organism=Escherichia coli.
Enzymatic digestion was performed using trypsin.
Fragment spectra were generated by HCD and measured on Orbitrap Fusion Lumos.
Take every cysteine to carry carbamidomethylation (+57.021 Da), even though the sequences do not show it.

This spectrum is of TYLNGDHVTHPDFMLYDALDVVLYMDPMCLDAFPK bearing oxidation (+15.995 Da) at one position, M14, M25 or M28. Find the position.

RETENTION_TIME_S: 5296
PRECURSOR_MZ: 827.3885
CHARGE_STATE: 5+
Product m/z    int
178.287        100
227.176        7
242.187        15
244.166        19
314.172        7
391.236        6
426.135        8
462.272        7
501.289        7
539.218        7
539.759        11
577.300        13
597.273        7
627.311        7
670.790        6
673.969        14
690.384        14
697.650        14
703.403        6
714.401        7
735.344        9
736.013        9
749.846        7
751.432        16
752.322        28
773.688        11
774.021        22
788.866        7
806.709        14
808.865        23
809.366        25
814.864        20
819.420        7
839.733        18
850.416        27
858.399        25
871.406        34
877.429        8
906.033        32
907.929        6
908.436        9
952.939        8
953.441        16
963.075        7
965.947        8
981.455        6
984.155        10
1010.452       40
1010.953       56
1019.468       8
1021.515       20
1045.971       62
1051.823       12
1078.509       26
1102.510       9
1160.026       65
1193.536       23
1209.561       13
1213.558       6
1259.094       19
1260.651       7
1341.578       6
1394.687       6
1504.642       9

The answer is M25, corresponding to TYLNGDHVTHPDFMLYDALDVVLYM[Oxidation]DPMCLDAFPK. Looking at y9++ at 539.759, y10++ at 597.273 and y10 at 1193.536, the match is with M25, not with M28. The evidence from b17++ at 1010.452, b18++ at 1045.971 and b20++ at 1160.026 fits M25 and not M14.

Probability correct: 99%
Identified fragments:
| m/z | ion |
|---|---|
| 244.17 | y2 |
| 391.24 | y3 |
| 462.27 | y4 |
| 577.30 | y5 |
| 690.38 | y6 |
| 850.42 | y7 |
| 981.46 | y8 |
| 1078.51 | y9 |
| 539.76 | y9++ |
| 1193.54 | y10 |
| 597.27 | y10++ |
| 670.79 | y11++ |
| 752.32 | y12++ |
| 808.87 | y13++ |
| 858.40 | y14++ |
| 907.93 | y15++ |
| 814.86 | b14++ |
| 871.41 | b15++ |
| 952.94 | b16++ |
| 1010.45 | b17++ |
| 673.97 | b17+++ |
| 1045.97 | b18++ |
| 697.65 | b18+++ |
| 1102.51 | b19++ |
| 735.34 | b19+++ |
| 1160.03 | b20++ |
| 773.69 | b20+++ |
| 1209.56 | b21++ |
| 806.71 | b21+++ |
| 1259.09 | b22++ |
| 839.73 | b22+++ |
| 877.43 | b23+++ |
| 314.17 | internal DVV |
| 426.14 | internal YM[Oxidation]D |
| 539.22 | internal LYM[Oxidation]D |
| 774.02 | b20+++ iso1 |
| 809.37 | y13++ iso1 |
| 908.44 | y15++ iso1 |
| 953.44 | b16++ iso1 |
| 1010.95 | b17++ iso1 |